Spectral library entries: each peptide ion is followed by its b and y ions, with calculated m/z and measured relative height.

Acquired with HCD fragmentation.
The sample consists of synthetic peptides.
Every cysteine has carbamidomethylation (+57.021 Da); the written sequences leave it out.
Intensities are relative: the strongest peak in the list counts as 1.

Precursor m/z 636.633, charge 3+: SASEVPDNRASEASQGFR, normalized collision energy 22
#1 717.840   1.000 [y13^2]
#2 875.411   0.250 [y16^2]
#3 767.374   0.182 [y14^2]
#4 474.219   0.122 [b5]
#5 375.151   0.092 [b4]
#6 831.895   0.078 [y15^2]
#7 611.800   0.046 [y11^2]
#8 246.108   0.026 [b3]
#9 669.313   0.016 [y12^2]
#10 594.299   0.010 [y5]
#11 622.281   0.010 [b12^2]
#12 665.337   0.009 [y6]
#13 881.411   0.008 [y8]
#14 379.209   0.007 [y3]
#15 554.778   0.007 [y10^2]
#16 175.119   0.007 [y1]

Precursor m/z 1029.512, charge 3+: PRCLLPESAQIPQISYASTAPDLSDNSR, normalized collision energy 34
#1 903.417   1.000 [y8]
#2 1265.667   0.845 [b11]
#3 640.360   0.729 [b5]
#4 1152.583   0.583 [b10]
#5 691.337   0.539 [y6]
#6 1162.533   0.532 [y11]
#7 1483.666   0.434 [y14]
#8 376.194   0.402 [y3]
#9 175.119   0.397 [y1]
#10 974.454   0.394 [y9]
#11 1233.571   0.368 [y12]
#12 1075.501   0.307 [y10]
#13 576.795   0.301 [b10^2]
#14 1024.524   0.298 [b9]
#15 1396.634   0.277 [y13]
#16 866.455   0.255 [b7]
#17 633.337   0.180 [b11^2]
#18 578.253   0.159 [y5]
#19 477.247   0.155 [b8^2]
#20 452.212   0.138 [y8^2]
#21 527.276   0.132 [b4]
#22 806.364   0.122 [y7]
#23 1596.750   0.108 [y15]
#24 745.893   0.100 [b13^2]
#25 953.487   0.100 [b8]

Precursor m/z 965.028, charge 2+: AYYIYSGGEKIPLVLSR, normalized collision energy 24
#1 684.440   1.000 [y6]
#2 1255.737   0.676 [y12]
#3 398.171   0.651 [b3]
#4 709.904   0.477 [y13^2]
#5 1245.615   0.447 [b11]
#6 1418.800   0.423 [y13]
#7 1168.705   0.384 [y11]
#8 847.977   0.333 [y15^2]
#9 766.446   0.306 [y14^2]
#10 511.255   0.303 [b4]
#11 797.524   0.288 [y7]
#12 925.619   0.229 [y8]
#13 375.235   0.205 [y3]
#14 1111.683   0.197 [y10]
#15 628.372   0.181 [y12^2]
#16 1004.436   0.180 [b9]
#17 235.108   0.179 [b2]
#18 674.318   0.153 [b5]
#19 175.119   0.126 [y1]
#20 1132.531   0.114 [b10]
#21 262.151   0.096 [y2]
#22 929.509   0.095 [y16^2]
#23 1554.820   0.077 [b14]
#24 1531.884   0.069 [y14]
#25 1054.662   0.062 [y9]
#26 761.350   0.056 [b6]

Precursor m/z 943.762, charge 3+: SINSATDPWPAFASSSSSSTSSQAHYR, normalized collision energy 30
#1 929.422   1.000 [y18^2]
#2 1070.988   0.967 [y20^2]
#3 201.123   0.241 [b2]
#4 1022.461   0.156 [y19^2]
#5 315.166   0.123 [b3]
#6 1210.545   0.100 [y11]
#7 1123.513   0.091 [y10]
#8 1542.678   0.085 [y15]
#9 175.119   0.080 [y1]
#10 1471.641   0.079 [y14]
#11 1036.481   0.079 [y9]
#12 1179.025   0.074 [y22^2]
#13 949.449   0.071 [y8]
#14 473.235   0.064 [b5]
#15 845.377   0.061 [y16^2]
#16 475.241   0.059 [y3]
#17 1128.501   0.055 [y21^2]
#18 338.182   0.052 [y2]
#19 546.278   0.049 [y4]

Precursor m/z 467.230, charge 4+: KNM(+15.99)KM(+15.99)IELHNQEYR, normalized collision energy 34
#1 338.182   1.000 [y2]
#2 467.225   0.843 [y3]
#3 467.232   0.843 [b11^3]
#4 709.326   0.765 [y5]
#5 423.696   0.629 [y6^2]
#6 595.283   0.514 [y4]
#7 480.238   0.473 [y7^2]
#8 601.302   0.437 [y9^2]
#9 544.760   0.349 [y8^2]
#10 175.119   0.308 [y1]
#11 518.276   0.245 [b4]
#12 846.385   0.212 [y6]
#13 846.398   0.212 [b13^2]
#14 390.181   0.184 [b3]
#15 674.819   0.114 [y10^2]
#16 579.294   0.111 [b9^2]
#17 959.469   0.098 [y7]
#18 579.940   0.081 [y13^3]
#19 424.546   0.072 [b10^3]
#20 355.167   0.065 [y5^2]
#21 541.925   0.065 [y12^3]
#22 450.215   0.058 [y10^3]
#23 510.764   0.054 [b8^2]
#24 1088.512   0.051 [y8]
#25 738.867   0.051 [y11^2]
#26 454.222   0.045 [b7^2]
#27 386.532   0.043 [b9^3]
#28 636.315   0.038 [b10^2]
#29 492.914   0.038 [y11^3]
#30 333.159   0.028 [b5^2]
#31 298.145   0.027 [y4^2]
#32 389.701   0.023 [b6^2]
#33 259.641   0.020 [b4^2]
#34 665.311   0.017 [b5]
#35 1201.596   0.016 [y9]

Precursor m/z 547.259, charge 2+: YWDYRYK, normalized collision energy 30
#1 744.367   1.000 [y5]
#2 629.341   0.386 [y4]
#3 930.447   0.313 [y6]
#4 465.727   0.195 [y6^2]
#5 350.150   0.157 [b2]
#6 465.177   0.043 [b3]
#7 784.341   0.036 [b5]
#8 147.113   0.028 [y1]
#9 947.405   0.022 [b6]
#10 310.176   0.019 [y2]
#11 372.687   0.014 [y5^2]
#12 466.277   0.012 [y3]
#13 315.174   0.004 [y4^2]
#14 392.674   0.004 [b5^2]
#15 474.206   0.003 [b6^2]

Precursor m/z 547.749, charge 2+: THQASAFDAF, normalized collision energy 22
#1 929.411   1.000 [b9]
#2 166.086   0.855 [y1]
#3 858.374   0.749 [b8]
#4 429.691   0.525 [b8^2]
#5 596.279   0.427 [b6]
#6 465.209   0.369 [b9^2]
#7 237.123   0.299 [y2]
#8 743.347   0.277 [b7]
#9 525.242   0.098 [b5]
#10 438.210   0.076 [b4]
#11 352.150   0.067 [y3]
#12 372.177   0.058 [b7^2]
#13 239.114   0.044 [b2]
#14 367.172   0.031 [b3]
#15 499.219   0.021 [y4]

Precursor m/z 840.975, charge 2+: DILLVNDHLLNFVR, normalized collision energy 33
#1 1127.596   1.000 [y9]
#2 342.202   0.911 [b3]
#3 229.118   0.803 [b2]
#4 1226.664   0.719 [y10]
#5 898.526   0.479 [y7]
#6 1339.748   0.383 [y11]
#7 175.119   0.380 [y1]
#8 670.378   0.371 [y11^2]
#9 726.920   0.356 [y12^2]
#10 761.467   0.296 [y6]
#11 455.286   0.292 [b4]
#12 1013.553   0.282 [y8]
#13 613.836   0.236 [y10^2]
#14 648.383   0.233 [y5]
#15 564.301   0.201 [y9^2]
#16 920.484   0.129 [b8]
#17 783.462   0.125 [y13^2]
#18 274.187   0.098 [y2]
#19 535.299   0.094 [y4]

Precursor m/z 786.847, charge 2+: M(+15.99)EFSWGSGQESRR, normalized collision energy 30
#1 648.808   1.000 [y11^2]
#2 175.119   0.377 [y1]
#3 418.252   0.259 [y3]
#4 277.085   0.243 [b2]
#5 713.329   0.185 [y12^2]
#6 424.154   0.171 [b3]
#7 876.428   0.159 [y8]
#8 531.757   0.132 [y9^2]

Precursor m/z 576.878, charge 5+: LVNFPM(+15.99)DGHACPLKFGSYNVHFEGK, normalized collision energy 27
#1 803.037   1.000 [y21^3]
#2 213.160   0.280 [b2]
#3 327.203   0.092 [b3]
#4 204.134   0.088 [y2]
#5 642.804   0.077 [y11^2]
#6 617.304   0.069 [y5]
#7 811.920   0.068 [y14^2]
#8 852.060   0.062 [y22^3]
#9 480.245   0.062 [y4]
#10 683.332   0.048 [y18^3]
#11 770.686   0.044 [y20^3]
#12 721.674   0.038 [y19^3]
#13 309.156   0.036 [y5^2]
#14 1284.601   0.036 [y11]
#15 569.270   0.032 [y10^2]
#16 830.416   0.030 [y7]
#17 890.408   0.028 [b8]
#18 333.177   0.028 [y3]
#19 891.935   0.026 [y15^2]
#20 147.113   0.025 [y1]
#21 927.454   0.025 [y16^2]
#22 716.373   0.025 [y6]
#23 1137.532   0.024 [y10]
#24 722.336   0.024 [b19^3]
#25 718.359   0.016 [b6]
#26 618.638   0.015 [y16^3]
#27 540.759   0.014 [y9^2]
#28 1024.494   0.014 [y18^2]
#29 428.872   0.014 [y11^3]
#30 541.616   0.012 [y14^3]

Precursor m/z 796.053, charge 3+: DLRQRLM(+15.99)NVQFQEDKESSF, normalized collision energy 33
#1 895.436   1.000 [b14^2]
#2 166.086   0.706 [y1]
#3 635.838   0.604 [b10^2]
#4 837.923   0.592 [b13^2]
#5 253.118   0.522 [y2]
#6 709.372   0.411 [b11^2]
#7 773.401   0.390 [b12^2]
#8 597.288   0.190 [y5]
#9 959.484   0.161 [b15^2]
#10 229.118   0.143 [b2]
#11 571.809   0.137 [b9^2]
#12 522.274   0.132 [b8^2]
#13 340.150   0.119 [y3]
#14 385.219   0.104 [b3]
#15 335.193   0.076 [b5^2]
#16 513.278   0.051 [b4]

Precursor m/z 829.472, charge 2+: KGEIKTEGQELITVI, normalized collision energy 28
#1 607.325   1.000 [b11^2]
#2 714.391   0.820 [b13^2]
#3 663.867   0.670 [b12^2]
#4 763.925   0.517 [b14^2]
#5 1326.726   0.359 [b12]
#6 550.783   0.251 [b10^2]
#7 428.250   0.248 [b4]
#8 1213.642   0.236 [b11]
#9 231.170   0.158 [y2]
#10 786.436   0.115 [b7]
#11 1100.558   0.115 [b10]
#12 971.516   0.100 [b9]
#13 332.218   0.092 [y3]
#14 556.345   0.089 [b5]
#15 1427.774   0.074 [b13]
#16 315.166   0.061 [b3]
#17 486.261   0.030 [b9^2]
#18 843.457   0.027 [b8]
#19 445.302   0.025 [y4]
#20 186.124   0.018 [b2]